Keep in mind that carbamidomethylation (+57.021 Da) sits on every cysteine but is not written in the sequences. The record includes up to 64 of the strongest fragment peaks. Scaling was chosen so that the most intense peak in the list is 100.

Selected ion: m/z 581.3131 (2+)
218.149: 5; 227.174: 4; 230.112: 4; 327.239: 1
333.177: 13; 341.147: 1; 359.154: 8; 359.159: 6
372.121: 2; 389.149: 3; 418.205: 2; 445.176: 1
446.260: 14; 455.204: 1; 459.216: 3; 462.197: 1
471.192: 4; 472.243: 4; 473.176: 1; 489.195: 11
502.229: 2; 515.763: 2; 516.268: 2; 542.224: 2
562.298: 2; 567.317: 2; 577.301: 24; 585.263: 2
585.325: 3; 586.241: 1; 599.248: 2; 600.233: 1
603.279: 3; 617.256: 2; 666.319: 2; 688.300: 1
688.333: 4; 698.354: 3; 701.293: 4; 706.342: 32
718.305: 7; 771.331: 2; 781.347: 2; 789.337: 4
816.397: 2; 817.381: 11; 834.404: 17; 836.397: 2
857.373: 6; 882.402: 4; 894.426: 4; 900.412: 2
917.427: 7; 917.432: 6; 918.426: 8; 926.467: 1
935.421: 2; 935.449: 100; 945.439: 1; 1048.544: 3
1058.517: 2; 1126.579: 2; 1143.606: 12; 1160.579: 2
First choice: LITQEMLDAK
How sure: confident, 99%
Modified residues: none | Monoisotopic mass: 1160.6111 Da | Error: +0.5 ppm | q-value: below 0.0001 | From protein: 4-hydroxy-2-oxoglutarate aldolase/2-dehydro-3-deoxyphosphogluconate aldolase (CCNA_01562, A0A0H3C6Y5) | Taxon: Caulobacter vibrioides | Order not fixed by the main ion series: A9-K10
Explained peaks: 218.15 y2, 333.18 y3, 446.26 y4, 577.30 y5, 706.34 y6, 834.40 y7, 935.45 y8, 1048.54 y9, 227.17 b2, 585.33 b5, 688.33 y6-H2O, 816.40 y7-H2O, 817.38 y7-NH3, 917.43 y8-H2O, 918.43 y8-NH3, 515.76 y9-H2O²⁺, 567.32 b5-H2O, 698.35 b6-H2O, 926.47 b8-H2O, 230.11 internal TQ, 341.15 internal TQE-H2O, 359.15 internal TQE, 389.15 internal QEM, 472.24 internal ITQE, 502.23 internal QEML, 516.27 y9-H2O²⁺ isotope

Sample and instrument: The specimen is from Caulobacter vibrioides NA1000. Experimental condition: strain: NA1000; material: whole cells. Digestion of the proteins employed trypsin. Acquisition was done on timsTOF Pro.